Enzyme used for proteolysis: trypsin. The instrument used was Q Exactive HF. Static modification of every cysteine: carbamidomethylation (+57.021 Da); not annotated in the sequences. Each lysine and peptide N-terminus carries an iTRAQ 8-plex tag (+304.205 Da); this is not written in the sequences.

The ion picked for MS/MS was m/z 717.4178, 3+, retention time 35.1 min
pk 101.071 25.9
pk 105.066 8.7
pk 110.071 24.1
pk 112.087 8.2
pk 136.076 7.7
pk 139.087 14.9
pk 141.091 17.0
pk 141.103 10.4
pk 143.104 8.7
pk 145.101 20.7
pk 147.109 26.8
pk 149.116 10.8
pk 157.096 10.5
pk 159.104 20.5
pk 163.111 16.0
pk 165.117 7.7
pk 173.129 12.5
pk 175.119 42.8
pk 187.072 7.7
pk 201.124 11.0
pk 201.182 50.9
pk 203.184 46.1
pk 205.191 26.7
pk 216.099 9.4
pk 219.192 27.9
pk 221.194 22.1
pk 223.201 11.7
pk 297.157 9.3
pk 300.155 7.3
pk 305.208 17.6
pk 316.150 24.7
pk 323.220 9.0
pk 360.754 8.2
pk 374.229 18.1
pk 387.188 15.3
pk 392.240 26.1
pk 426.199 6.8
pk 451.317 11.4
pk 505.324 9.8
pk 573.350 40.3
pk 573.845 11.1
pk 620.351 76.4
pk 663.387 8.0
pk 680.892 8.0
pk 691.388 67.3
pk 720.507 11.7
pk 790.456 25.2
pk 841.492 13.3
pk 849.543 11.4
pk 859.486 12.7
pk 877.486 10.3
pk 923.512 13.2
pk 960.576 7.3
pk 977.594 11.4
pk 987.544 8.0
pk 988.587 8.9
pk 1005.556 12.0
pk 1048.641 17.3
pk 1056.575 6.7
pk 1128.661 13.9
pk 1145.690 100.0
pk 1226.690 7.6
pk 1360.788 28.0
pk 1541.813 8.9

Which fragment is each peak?
175.119,y(1)
720.507,y(3)
360.754,y(3)^2
849.543,y(4)
977.594,y(5)
1048.641,y(6)
1145.690,y(7)
573.350,y(7)^2
1360.788,y(9)
680.892,y(9)^2
392.240,b(1)
505.324,b(2)
620.351,b(3)
691.388,b(4)
790.456,b(5)
877.486,b(6)
1005.556,b(7)
960.576,y(5)-NH3
1128.661,y(7)-NH3
859.486,b(6)-H2O
987.544,b(7)-H2O
187.072,int DA
216.099,int SQ
297.157,int QPA
300.155,int LDA
426.199,int PAQE
101.071,Q immonium
112.087,R-NH3 immonium

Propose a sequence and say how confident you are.
1. SLDAVSQPAQELKR [near certain, 99%]

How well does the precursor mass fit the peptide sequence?
The calculated m/z is 717.4178, so the error is 0.0 ppm.

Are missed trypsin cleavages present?
Missed cleavage count: 1; located after K13.

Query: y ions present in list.
y1, y3, y4, y5, y6, y7 and y9.